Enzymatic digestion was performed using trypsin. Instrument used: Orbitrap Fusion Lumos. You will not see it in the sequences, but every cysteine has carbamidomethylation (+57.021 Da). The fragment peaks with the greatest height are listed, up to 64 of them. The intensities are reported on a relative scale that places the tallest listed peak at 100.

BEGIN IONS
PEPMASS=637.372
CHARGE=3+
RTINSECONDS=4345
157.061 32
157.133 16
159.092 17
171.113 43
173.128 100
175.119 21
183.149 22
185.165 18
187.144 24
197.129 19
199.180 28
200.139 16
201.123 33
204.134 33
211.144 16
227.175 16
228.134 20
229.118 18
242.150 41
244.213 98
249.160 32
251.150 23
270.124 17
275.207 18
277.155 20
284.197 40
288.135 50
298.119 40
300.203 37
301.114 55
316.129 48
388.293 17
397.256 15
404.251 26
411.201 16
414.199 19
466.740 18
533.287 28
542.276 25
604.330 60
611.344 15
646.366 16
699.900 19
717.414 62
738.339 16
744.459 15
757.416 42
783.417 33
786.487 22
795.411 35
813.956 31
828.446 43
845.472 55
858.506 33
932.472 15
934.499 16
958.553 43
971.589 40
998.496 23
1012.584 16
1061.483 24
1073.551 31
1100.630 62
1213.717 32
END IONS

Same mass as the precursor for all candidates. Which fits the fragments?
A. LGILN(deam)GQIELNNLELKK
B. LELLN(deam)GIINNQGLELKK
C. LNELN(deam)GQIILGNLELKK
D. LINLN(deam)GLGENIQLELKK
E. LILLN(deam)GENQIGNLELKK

LGILN(deam)GQIELNNLELKK, candidate A. The b and y ion matches total 12 for A, 2 for B, 4 for C, 3 for D and 4 for E.

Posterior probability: 99%
Peak labels: y9 1100.630, b2 171.113, y13(2+) 757.416, b3 284.197, y8 971.589, y7 858.506, y10 1213.717, y14(2+) 813.956, y12(2+) 699.900, y2 275.207, y3 388.293, y6 744.459